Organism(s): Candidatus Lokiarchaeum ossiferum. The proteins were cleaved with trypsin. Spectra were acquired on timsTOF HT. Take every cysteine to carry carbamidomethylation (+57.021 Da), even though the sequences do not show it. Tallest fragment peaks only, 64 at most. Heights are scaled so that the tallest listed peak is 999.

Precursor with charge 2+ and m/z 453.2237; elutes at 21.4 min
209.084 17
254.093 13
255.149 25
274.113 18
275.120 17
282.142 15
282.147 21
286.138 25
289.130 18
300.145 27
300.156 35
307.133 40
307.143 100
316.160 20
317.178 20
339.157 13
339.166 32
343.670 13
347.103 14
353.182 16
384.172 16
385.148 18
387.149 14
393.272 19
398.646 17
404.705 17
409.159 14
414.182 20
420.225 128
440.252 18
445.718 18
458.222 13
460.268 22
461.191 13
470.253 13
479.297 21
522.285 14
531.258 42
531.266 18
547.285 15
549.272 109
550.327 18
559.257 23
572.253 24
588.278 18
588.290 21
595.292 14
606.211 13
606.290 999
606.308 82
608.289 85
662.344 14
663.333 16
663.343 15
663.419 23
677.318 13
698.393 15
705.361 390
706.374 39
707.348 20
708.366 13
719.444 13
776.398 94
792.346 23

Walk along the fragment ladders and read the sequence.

The 2+ precursor at m/z 453.2237 corresponds to a neutral mass of 904.433 Da.

The y ions, taken from the C-terminus, build up from water plus a proton (19.018):
y2 307.143: +288.125 = a gap (could be C(+57.02) + K, in either order)
y3 420.225: +113.082 = L/I
y4 549.272: +129.047 = E
y5 606.290: +57.018 = G
y6 705.361: +99.071 = V
y7 776.398: +71.037 = A
From the last y ion to the whole peptide (MH+): 129.04 = E

The steps fix EAVGEL(288.125 Da), where a mass stands for residues that they leave open. I and L are not distinguished.

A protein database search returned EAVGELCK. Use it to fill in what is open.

The gap of 288.125 is C(cam)K, calculated 288.126.
The whole peptide comes to 904.432 Da, against 904.433 measured.

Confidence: 99%
Interpreted peaks: b3-H2O (282.142); int VGE (286.138); b3 (300.156); y2 (307.143); b4-H2O (339.166); y6(2+) (353.182); y3 (420.225); y4-H2O (531.258); y4 (549.272); y5-H2O (588.278); y5 (606.290); y6 (705.361); y7 (776.398)